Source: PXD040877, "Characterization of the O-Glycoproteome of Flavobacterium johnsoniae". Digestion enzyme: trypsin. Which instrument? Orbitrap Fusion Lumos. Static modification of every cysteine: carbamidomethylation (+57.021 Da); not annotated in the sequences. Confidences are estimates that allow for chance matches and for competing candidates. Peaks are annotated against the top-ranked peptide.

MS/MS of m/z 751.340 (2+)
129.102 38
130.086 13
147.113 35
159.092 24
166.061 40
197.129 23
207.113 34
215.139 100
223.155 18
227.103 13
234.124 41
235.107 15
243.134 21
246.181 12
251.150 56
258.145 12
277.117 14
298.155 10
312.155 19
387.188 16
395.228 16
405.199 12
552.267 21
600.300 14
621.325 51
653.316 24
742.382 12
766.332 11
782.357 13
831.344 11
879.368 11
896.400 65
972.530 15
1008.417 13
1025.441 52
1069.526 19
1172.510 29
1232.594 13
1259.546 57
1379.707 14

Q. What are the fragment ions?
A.
215.139  a2
896.400  y7
1259.546  y10
1025.441  y8
129.102  y1-H2O
147.113  y1
207.113  int. SF-CO
1172.510  y9
653.316  y5
243.134  b2
552.267  y4
312.155  b3-H2O
387.188  y3-H2O
235.107  int. SF
277.117  int. FE
782.357  y6
1008.417  y8-NH3
130.086  y1-NH3
405.199  y3
258.145  y2-H2O
879.368  y7-NH3

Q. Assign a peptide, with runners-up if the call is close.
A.
1) ELSFENETFEEK, probability 0.99

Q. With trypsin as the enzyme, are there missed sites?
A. Count: 0.

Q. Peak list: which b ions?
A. b2.